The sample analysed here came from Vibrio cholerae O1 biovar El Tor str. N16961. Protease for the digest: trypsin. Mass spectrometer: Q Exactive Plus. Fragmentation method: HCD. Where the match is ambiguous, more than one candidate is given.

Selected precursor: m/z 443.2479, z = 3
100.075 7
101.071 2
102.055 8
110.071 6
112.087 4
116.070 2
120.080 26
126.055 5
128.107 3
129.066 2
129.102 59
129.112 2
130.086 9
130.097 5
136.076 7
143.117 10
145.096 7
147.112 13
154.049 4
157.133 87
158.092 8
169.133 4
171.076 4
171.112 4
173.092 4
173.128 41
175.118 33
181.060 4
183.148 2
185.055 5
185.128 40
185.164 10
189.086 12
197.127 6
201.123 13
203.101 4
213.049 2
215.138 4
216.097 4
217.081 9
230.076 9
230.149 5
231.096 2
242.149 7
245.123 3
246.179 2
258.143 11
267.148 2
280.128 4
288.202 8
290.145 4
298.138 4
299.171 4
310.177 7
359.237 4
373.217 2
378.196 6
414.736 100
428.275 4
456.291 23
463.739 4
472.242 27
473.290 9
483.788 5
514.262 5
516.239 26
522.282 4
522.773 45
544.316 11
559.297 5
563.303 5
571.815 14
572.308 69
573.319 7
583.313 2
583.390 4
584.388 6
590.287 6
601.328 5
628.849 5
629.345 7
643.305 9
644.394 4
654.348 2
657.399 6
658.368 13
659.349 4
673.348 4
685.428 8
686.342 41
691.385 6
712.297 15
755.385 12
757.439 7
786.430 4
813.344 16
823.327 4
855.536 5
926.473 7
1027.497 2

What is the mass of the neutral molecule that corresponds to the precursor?
The expression (m/z − 1.00728) × 3 evaluates to 1326.722 Da.

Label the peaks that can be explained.
175.118 is y1, 601.328 is y5, 414.736 is y7++, 522.773 is y9++, 572.308 is y10++, 628.849 is y11++, 185.128 is b2, 158.092 is y1-NH3, 245.123 is y2-NH3, 583.313 is y5-H2O, 926.473 is y8-NH3, 463.739 is y8-NH3++, 514.262 is y9-NH3++, 563.303 is y10-H2O++, 157.133 is a2, 173.128 is int VT-CO, 189.086 is int TN(+0.98)-CO, 201.123 is int VT, 217.081 is int TN(+0.98), 102.055 is Imm-E, 112.087 is Imm-R-NH3, 129.112 is Imm-R

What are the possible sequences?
{"ALVTN(+0.98)AREPLSR": "near certain, 99%"}